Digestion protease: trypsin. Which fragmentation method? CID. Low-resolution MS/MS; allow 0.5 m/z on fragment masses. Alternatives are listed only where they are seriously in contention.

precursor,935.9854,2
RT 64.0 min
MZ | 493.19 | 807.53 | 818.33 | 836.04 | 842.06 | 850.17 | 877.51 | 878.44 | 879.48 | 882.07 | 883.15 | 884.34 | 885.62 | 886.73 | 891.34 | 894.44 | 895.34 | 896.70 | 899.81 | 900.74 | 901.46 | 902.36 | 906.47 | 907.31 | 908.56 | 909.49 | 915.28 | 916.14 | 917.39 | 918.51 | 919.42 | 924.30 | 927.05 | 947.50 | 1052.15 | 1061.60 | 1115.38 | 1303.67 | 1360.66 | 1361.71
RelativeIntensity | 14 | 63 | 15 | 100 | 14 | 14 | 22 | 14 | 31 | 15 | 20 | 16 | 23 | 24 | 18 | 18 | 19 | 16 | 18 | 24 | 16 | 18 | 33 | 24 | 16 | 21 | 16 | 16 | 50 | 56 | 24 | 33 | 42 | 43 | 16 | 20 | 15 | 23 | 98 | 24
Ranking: {"LSGPGVGGGGANPSFQDLLK": "90%"}
Formula: C82H131N23O27
Calculated monoisotopic mass: 1869.9585 Da
Share of listed intensity explained: 50%
Bond coverage: 7 of 19
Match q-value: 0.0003
Neutral mass: 1869.956 Da
Stretches of unproven order: P4-V6, G8-A11, P13-K20
Peak annotations: y18++ at 836.04; y14 at 1360.66; y17++ at 807.53; y8 at 947.50; prec-H2O++ at 927.05; b12-H2O at 906.47; b12 at 924.30; y19++ at 879.48; b12-H2O isotope at 907.31; y14 isotope at 1361.71; y13 at 1303.67; y9 at 1061.60; b6-H2O at 493.19